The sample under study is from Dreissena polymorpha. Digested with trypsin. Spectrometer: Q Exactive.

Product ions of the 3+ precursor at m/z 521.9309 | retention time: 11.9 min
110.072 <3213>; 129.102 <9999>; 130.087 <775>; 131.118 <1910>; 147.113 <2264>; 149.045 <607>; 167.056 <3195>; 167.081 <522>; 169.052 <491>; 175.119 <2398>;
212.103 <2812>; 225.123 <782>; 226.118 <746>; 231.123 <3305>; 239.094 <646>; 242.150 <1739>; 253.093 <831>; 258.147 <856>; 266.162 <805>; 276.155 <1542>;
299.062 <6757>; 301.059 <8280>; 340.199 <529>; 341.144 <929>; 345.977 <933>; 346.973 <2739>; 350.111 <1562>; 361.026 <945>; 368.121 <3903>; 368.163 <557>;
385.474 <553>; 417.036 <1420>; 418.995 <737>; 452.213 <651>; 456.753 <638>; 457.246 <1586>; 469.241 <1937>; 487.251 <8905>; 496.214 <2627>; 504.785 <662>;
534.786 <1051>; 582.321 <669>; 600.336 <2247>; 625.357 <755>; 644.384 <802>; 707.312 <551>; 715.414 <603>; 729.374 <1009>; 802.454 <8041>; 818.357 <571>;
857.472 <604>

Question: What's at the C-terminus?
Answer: Lysine (K).

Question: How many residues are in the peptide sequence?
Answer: 13 residues long.

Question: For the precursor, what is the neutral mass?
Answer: Subtract 1.00728 from the m/z and multiply the result by 3: 1562.771 Da.

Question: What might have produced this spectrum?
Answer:
1. KHDDPNKEIPNEK (prob. 99%)

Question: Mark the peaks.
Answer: 129.102 [y1-H2O], 487.251 [y4], 368.121 [internal HDD], 110.072 [immonium H], 496.214 [b4], 147.113 [y1], 600.336 [y5], 469.241 [y4-H2O], 276.155 [y2], 534.786 [y9(2+)], 729.374 [y6], 341.144 [internal PNE], 258.147 [y2-H2O], 266.162 [b2], 130.087 [y1-NH3], 582.321 [y5-H2O], 857.472 [y7], 707.312 [b6], 340.199 [internal PNK]

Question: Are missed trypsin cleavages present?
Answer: 2, namely after K1 and K7.